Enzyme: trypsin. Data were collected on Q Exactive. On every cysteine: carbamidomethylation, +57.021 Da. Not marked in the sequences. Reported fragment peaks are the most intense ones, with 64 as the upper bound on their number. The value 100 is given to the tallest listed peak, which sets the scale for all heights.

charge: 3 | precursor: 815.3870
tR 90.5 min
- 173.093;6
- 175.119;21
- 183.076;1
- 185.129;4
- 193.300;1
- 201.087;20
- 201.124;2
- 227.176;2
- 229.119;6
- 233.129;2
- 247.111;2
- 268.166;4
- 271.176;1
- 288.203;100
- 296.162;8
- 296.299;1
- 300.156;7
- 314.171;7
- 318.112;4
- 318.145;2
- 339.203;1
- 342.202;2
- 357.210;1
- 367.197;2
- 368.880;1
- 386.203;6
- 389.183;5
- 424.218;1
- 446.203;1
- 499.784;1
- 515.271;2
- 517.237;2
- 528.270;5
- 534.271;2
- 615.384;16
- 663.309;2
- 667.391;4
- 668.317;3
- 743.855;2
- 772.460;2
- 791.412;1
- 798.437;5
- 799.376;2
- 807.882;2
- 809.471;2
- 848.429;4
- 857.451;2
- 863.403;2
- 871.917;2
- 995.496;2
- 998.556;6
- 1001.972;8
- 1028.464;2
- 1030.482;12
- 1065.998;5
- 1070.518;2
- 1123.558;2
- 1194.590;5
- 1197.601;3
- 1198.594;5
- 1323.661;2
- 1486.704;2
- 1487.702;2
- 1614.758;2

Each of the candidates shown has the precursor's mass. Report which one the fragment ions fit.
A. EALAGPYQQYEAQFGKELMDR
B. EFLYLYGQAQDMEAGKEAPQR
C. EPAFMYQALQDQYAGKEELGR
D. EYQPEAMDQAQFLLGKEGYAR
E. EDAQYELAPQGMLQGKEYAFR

It is A, EALAGPYQQYEAQFGKELMDR.

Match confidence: near certain
Peak identities: 175.119 [y1], 201.087 [b2], 1030.482 [y17^2], 1001.972 [y16^2], 296.162 [b3-H2O], 314.171 [b3], 173.093 [a2], 1065.998 [y18^2], 1194.590 [y10], 389.183 [PYQ internal], 848.429 [y7], 807.882 [y13^2], 1123.558 [y9], 534.271 [y4], 871.917 [y14^2], 1614.758 [y13], 1487.702 [y12 isotope], 663.309 [y5], 743.855 [y12^2], 799.376 [y13-NH3^2], 995.496 [y8], 318.145 [GPY internal], 863.403 [y14-NH3^2], 367.197 [b4-H2O], 1486.704 [y12], 424.218 [b5-H2O], 791.412 [y6], 339.203 [LAGP internal], 183.076 [b2-H2O], 446.203 [GPYQ internal]